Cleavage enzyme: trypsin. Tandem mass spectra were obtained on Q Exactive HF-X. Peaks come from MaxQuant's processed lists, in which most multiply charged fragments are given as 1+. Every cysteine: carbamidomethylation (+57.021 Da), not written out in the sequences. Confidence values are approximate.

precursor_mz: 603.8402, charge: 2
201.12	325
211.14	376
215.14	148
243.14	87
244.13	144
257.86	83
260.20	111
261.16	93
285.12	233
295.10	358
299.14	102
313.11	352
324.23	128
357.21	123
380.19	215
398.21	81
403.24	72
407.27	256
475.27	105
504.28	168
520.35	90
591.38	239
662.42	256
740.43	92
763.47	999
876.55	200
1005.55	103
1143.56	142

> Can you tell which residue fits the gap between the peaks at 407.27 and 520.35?
Gap 113.08: leucine or isoleucine (L/I), residue mass 113.08.

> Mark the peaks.
260.20 [y2 +LK], 407.27 [y3 +F], 520.35 [y4 +L], 591.38 [y5 +A], 662.42 [y6 +A], 763.47 [y7 +T], 876.55 [y8 +I], 313.11 [b4-H2O], 201.12 [internal SI], 215.14 [internal IT], 244.13 [internal TAA], 261.16 [internal LF], 357.21 [internal ITAA], 403.24 [internal AALF]

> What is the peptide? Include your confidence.
EGGSITAALFLK, high

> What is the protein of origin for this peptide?
Probable cytosol aminopeptidase (pepA, B1XK83, Picosynechococcus sp.), residues 436 to 447.

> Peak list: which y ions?
y2, y3, y4, y5, y6, y7 and y8.